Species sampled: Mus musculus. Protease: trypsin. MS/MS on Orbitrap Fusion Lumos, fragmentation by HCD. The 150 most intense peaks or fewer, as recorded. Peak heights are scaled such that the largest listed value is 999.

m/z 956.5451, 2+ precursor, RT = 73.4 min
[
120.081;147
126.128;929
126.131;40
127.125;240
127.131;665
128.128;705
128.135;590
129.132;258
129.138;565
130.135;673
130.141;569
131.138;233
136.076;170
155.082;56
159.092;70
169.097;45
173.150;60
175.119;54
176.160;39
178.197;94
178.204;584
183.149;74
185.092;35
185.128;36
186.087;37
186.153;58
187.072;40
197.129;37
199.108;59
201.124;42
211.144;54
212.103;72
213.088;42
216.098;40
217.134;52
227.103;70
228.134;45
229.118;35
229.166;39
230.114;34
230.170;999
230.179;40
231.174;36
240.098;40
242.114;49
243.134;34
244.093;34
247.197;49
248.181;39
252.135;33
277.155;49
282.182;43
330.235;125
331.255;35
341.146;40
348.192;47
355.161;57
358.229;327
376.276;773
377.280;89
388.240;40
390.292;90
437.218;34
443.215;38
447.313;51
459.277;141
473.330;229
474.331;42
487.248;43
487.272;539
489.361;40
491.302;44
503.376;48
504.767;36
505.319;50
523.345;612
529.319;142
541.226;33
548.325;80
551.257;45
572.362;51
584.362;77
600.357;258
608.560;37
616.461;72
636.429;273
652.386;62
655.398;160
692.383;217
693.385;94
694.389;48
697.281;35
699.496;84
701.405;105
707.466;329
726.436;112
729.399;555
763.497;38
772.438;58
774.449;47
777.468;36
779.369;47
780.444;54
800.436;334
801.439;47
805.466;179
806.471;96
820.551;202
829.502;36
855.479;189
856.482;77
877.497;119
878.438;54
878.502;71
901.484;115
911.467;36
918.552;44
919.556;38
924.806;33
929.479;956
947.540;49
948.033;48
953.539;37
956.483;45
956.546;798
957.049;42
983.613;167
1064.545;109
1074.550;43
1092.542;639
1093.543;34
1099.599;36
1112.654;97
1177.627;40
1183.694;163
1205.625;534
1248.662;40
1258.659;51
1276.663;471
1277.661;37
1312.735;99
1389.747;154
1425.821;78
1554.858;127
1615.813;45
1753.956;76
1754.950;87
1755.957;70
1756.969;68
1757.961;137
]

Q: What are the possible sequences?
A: [+229.1629]-QELEAEYLAIFK[+229.1629] (very strong)

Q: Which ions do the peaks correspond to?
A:
y1+: 376.276
y2+: 523.345
y3+: 636.429
y4+: 707.466
y5+: 820.551
y6+: 983.613
y7+: 1112.654
y8+: 1183.694
y9+: 1312.735
y10+: 1425.821
y11+: 1554.858
b1+: 358.229
b2+: 487.272
b3+: 600.357
b4+: 729.399
b5+: 800.436
b6+: 929.479
b7+: 1092.542
b8+: 1205.625
b9+: 1276.663
b10+: 1389.747
b6-H2O+: 911.467
b9-H2O+: 1258.659
a1+: 330.235
a2+: 459.277
a3+: 572.362
a4+: 701.405
a5+: 772.438
a6+: 901.484
a7+: 1064.545
a8+: 1177.627
a9+: 1248.662
prec-H2O++: 947.540
prec++: 956.546
LA internal: 185.128
EL internal: 243.134
YL internal: 277.155
YLA internal: 348.192
ELEA internal: 443.215
imm F: 120.081
imm Y: 136.076
whole tag: 230.170
reporter: 126.128
reporter: 126.131
reporter: 127.125
reporter: 127.131
reporter: 128.128
reporter: 128.135
reporter: 129.132
reporter: 129.138
reporter: 130.135
reporter: 130.141
reporter: 131.138
whole tag 13C: 231.174
y1+ 13C: 377.280
b5+ 13C: 801.439
prec++ 13C: 957.049
b7+ 13C: 1093.543
b9+ 13C: 1277.661

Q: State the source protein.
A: Sorting nexin-6 (Snx6, Q6P8X1), residues 127 to 138 (other genes whose proteins hold it: 1).

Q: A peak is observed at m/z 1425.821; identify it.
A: The ion y10+ gives the peak at m/z 1425.821; it corresponds to the last 10 residues (LEAEYLAIFK), charge 1+.

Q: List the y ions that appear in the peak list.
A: y1, y2, y3, y4, y5, y6, y7, y8, y9, y10 and y11.

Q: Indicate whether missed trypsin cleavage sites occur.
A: No missed sites.